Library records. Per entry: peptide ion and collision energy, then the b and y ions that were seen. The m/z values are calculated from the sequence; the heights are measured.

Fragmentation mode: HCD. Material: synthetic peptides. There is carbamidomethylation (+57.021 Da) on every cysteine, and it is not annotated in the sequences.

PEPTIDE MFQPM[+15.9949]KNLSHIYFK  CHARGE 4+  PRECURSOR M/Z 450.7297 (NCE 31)
```text
• 1149.641 — 120 y9+,
• 1021.547 — 100 y8+,
• 907.504 — 50 y7+,
• 794.420 — 150 y6+,
• 761.398 — 20 y12++,
• 707.388 — 180 y5+,
• 697.368 — 999 y11++,
• 672.334 — 20 b11++,
• 648.842 — 120 y10++,
• 615.792 — 30 b10++,
• 575.324 — 180 y9++,
• 570.329 — 240 y4+,
• 556.957 — 100 y13+++,
• 511.277 — 110 y8++,
• 465.248 — 330 y11+++,
• 457.245 — 420 y3+,
• 454.255 — 60 y7++,
• 407.175 — 40 b3+,
• 397.713 — 40 y6++,
• 354.197 — 140 y5++,
• 294.181 — 330 y2+,
• 285.668 — 20 y4++,
• 279.116 — 60 b2+,
• 147.113 — 430 y1+
```

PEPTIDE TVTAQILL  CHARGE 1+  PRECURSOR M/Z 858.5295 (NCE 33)
```text
• 727.435 — 99 b7+,
• 614.351 — 736 b6+,
• 501.267 — 999 b5+,
• 486.329 — 66 y4+,
• 373.208 — 450 b4+,
• 358.270 — 55 y3+,
• 302.171 — 702 b3+,
• 245.186 — 110 y2+,
• 201.123 — 659 b2+
```

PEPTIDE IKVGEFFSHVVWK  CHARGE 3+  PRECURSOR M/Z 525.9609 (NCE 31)
```text
• 1243.683 — 10 b11+,
• 1235.621 — 100 y10+,
• 1178.599 — 40 y9+,
• 1049.557 — 200 y8+,
• 1045.547 — 10 b9+,
• 902.488 — 320 y7+,
• 755.420 — 410 y6+,
• 731.896 — 380 y12++,
• 674.387 — 60 b6+,
• 667.848 — 999 y11++,
• 622.345 — 60 b11++,
• 618.314 — 719 y10++,
• 589.803 — 110 y9++,
• 572.811 — 40 b10++,
• 531.329 — 200 y4+,
• 527.319 — 10 b5+,
• 525.282 — 310 y8++,
• 523.277 — 50 b9++,
• 451.748 — 90 y7++,
• 432.261 — 250 y3+,
• 378.214 — 50 y6++,
• 341.255 — 170 b3+,
• 334.698 — 90 y5++,
• 333.192 — 519 y2+,
• 242.186 — 300 b2+,
• 147.113 — 270 y1+
```

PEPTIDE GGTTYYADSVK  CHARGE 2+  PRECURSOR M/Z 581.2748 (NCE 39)
```text
• 946.452 — 180 y8+,
• 845.404 — 529 y7+,
• 682.341 — 999 y6+,
• 519.277 — 539 y5+,
• 448.240 — 300 y4+,
• 333.213 — 480 y3+,
• 317.146 — 20 b4+,
• 246.181 — 160 y2+,
• 216.098 — 140 b3+,
• 147.113 — 420 y1+,
• 115.050 — 60 b2+
```

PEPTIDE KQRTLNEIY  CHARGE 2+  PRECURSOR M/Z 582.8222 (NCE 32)
```text
• 1036.542 — 120 y8+,
• 983.563 — 130 b8+,
• 908.484 — 60 y7+,
• 870.479 — 879 b7+,
• 741.437 — 180 b6+,
• 627.394 — 110 b5+,
• 492.285 — 440 b8++,
• 435.743 — 999 b7++,
• 371.222 — 120 b6++,
• 314.200 — 20 b5++,
• 295.165 — 100 y2+,
• 182.081 — 230 y1+
```

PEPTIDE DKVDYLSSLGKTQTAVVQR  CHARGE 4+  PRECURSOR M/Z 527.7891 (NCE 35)
```text
• 1087.622 — 60 y10+,
• 908.436 — 50 b8+,
• 902.505 — 400 y8+,
• 801.458 — 200 y7+,
• 734.372 — 230 b6+,
• 687.889 — 669 y13++,
• 673.399 — 330 y6+,
• 644.373 — 360 y12++,
• 621.288 — 899 b5+,
• 600.857 — 330 y11++,
• 572.352 — 360 y5+,
• 544.315 — 839 y10++,
• 515.804 — 190 y9++,
• 501.314 — 829 y4+,
• 458.225 — 280 b4+,
• 451.756 — 30 y8++,
• 411.206 — 60 b7++,
• 402.246 — 909 y3+,
• 401.233 — 30 y7++,
• 367.690 — 40 b6++,
• 344.205 — 40 y9+++,
• 343.198 — 130 b3+,
• 303.178 — 350 y2+,
• 244.129 — 170 b2+,
• 201.627 — 60 y3++,
• 175.119 — 999 y1+
```

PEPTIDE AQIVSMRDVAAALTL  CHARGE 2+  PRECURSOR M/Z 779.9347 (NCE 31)
```text
• 1359.766 — 60 y13+,
• 1326.720 — 370 b13+,
• 1246.682 — 90 y12+,
• 1213.636 — 999 b12+,
• 1147.614 — 100 y11+,
• 1142.599 — 330 b11+,
• 1071.562 — 250 b10+,
• 1000.524 — 160 b9+,
• 901.456 — 150 b8+,
• 786.429 — 40 b7+,
• 714.387 — 200 b14++,
• 607.322 — 240 b12++,
• 571.803 — 599 b11++,
• 536.284 — 400 b10++,
• 500.766 — 160 b9++,
• 451.232 — 60 b8++,
• 412.255 — 60 b4+,
• 346.234 — 60 y3+,
• 313.187 — 270 b3+,
• 233.150 — 719 y2+,
• 200.103 — 509 b2+,
• 132.102 — 190 y1+
```